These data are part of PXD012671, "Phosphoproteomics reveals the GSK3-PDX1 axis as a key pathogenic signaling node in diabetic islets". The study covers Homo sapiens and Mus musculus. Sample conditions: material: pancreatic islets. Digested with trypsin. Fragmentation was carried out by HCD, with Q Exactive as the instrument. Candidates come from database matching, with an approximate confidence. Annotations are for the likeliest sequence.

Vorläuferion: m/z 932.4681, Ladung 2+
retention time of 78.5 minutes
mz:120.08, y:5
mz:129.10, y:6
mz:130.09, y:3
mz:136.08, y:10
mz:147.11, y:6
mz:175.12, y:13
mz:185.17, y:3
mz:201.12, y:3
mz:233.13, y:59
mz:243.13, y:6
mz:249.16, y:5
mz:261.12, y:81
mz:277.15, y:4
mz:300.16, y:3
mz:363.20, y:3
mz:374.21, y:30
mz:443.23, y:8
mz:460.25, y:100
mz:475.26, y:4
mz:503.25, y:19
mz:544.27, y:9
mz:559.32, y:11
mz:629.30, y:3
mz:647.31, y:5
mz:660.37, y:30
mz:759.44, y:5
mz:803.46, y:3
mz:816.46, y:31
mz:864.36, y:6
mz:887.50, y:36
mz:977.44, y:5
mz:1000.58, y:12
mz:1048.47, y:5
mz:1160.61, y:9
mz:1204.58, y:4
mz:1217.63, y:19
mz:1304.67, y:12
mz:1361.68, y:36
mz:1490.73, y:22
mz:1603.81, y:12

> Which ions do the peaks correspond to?
ion	m/z
y_1	175.12
y_3	363.20
y_4	460.25
y_5	559.32
y_6	660.37
y_7	759.44
y_8	816.46
y_9	887.50
y_10	1000.58
y_11	1160.61
y_12	1217.63
y_13	1304.67
y_14	1361.68
y_15	1490.73
y_16	1603.81
b_2	261.12
b_3	374.21
b_4	503.25
b_6	647.31
b_8	864.36
b_9	977.44
b_10	1048.47
b_12	1204.58
y_4-NH3	443.23
b_6-H2O	629.30
a_2	233.13
a_4	475.26
VT internal	201.12
LE internal	243.13
YL-CO internal	249.16
YL internal	277.15
LEG internal	300.16
imm Y	136.08

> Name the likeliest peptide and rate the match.
1. PYLEGSGC[Carbamidomethyl]IAGVTVPSTR (99%)

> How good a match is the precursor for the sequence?
The mass error is +1.1 ppm, as the calculated m/z is 932.4671.

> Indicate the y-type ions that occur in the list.
y1, y3, y4, y5, y6, y7, y8, y9, y10, y11, y12, y13, y14, y15 and y16.